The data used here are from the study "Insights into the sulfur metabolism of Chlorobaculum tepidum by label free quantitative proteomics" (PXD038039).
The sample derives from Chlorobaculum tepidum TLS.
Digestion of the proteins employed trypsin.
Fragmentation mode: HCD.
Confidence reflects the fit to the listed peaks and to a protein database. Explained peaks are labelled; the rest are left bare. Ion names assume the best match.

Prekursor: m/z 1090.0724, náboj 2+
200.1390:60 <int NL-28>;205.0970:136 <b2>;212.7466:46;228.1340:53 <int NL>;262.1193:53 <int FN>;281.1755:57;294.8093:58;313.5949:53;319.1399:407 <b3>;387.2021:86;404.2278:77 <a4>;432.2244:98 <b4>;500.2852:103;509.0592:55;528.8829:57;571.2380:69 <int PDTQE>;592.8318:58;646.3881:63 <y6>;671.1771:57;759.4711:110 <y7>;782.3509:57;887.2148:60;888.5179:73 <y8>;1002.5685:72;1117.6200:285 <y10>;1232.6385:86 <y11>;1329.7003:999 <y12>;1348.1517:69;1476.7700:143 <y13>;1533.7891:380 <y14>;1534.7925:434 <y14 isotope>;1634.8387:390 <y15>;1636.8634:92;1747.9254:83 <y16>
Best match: GFNLLTGFPDTQEISTAVLR
Confidence in the match: 99%
Chemical formula: C98H155N25O31 | Calculated mass: 2178.1321 Da | Share of listed intensity explained: 80% | Cleavages seen: 12 of 19 | Protein's organism: Chlorobaculum tepidum